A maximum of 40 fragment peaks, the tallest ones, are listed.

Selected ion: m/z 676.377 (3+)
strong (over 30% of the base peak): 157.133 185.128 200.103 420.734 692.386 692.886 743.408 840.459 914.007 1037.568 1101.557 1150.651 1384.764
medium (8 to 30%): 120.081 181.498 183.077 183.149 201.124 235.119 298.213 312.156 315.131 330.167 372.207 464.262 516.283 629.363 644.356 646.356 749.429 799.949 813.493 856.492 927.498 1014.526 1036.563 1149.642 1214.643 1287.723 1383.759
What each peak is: 646.356 y5, 743.408 y6 +P, 372.207 y6(2+), 840.459 y7 +P, 420.734 y7(2+), 927.498 y8 +S, 1014.526 y9 +S, 1101.557 y10 +S, 1214.643 y11 +L, 185.128 b2 +AI, 298.213 b3 +L, 813.493 b8, 157.133 a2, 201.124 internal LS, 516.283 internal PLSAF, 120.081 imm(F)
Proposed peptides: {"AILPLSAFLSSSPPQLETR": "99%"}
Modifications: none; Formula: C92H151N23O28; Calculated mass: 2026.1099 Da; Backbone bonds with an ion: 9 of 18; Protein: Transmembrane protein (TGME49_285500, S8FBQ7); Protein's organism: Toxoplasma gondii

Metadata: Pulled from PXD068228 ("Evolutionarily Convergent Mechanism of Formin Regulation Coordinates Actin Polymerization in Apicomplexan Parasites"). Source organism: Toxoplasma gondii ME49. Conditions of this sample: strain: ME49; extract: in-gel tryptic digest. Digestion protease: trypsin. MS instrument: Orbitrap Eclipse.